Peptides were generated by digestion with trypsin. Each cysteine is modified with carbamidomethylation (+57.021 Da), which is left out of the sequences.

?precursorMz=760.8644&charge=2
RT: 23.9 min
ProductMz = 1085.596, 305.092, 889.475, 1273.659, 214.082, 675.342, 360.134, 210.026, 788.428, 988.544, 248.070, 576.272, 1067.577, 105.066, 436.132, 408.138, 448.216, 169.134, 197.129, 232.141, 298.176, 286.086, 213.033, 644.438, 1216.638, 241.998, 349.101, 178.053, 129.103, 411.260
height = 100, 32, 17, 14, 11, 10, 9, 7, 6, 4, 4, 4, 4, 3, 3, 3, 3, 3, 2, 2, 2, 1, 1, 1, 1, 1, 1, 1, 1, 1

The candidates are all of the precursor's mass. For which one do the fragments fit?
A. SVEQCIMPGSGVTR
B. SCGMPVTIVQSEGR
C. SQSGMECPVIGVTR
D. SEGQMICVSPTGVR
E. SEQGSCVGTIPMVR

B, that is, SCGMPVTIVQSEGR. Matched b and y fragment ions: 0 for A, 13 for B, 0 for C, 1 for D and 0 for E.

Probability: 0.99
Labelled peaks:
m/z 169.134: internal PV-28
m/z 197.129: internal PV
m/z 232.141: y2
m/z 248.070: b2
m/z 298.176: internal PVT
m/z 305.092: b3
m/z 349.101: internal CGM
m/z 408.138: a4
m/z 411.260: internal PVTI
m/z 436.132: b4
m/z 448.216: y4
m/z 576.272: y5
m/z 675.342: y6
m/z 788.428: y7
m/z 889.475: y8
m/z 988.544: y9
m/z 1067.577: y10-18
m/z 1085.596: y10
m/z 1216.638: y11
m/z 1273.659: y12